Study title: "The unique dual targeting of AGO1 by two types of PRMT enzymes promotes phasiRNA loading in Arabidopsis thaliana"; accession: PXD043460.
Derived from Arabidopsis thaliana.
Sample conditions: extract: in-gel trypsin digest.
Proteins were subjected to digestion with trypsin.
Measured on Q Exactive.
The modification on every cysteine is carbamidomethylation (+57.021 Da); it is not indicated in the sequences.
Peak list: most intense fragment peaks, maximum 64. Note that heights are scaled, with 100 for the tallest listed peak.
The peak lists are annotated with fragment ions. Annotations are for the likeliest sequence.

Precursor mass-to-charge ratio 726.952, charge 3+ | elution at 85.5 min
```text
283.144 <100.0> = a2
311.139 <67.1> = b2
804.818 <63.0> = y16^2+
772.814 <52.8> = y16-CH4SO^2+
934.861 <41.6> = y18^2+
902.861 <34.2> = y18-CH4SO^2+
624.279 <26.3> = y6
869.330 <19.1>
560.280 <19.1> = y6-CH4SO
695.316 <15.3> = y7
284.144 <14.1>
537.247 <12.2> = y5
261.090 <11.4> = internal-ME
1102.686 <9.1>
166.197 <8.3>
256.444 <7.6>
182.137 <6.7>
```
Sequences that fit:
1. FYMEPETSDSGSMASGSM(+15.99)AR plus a sodium ion in place of a proton (+21.982 Da), site not determined, probability 40%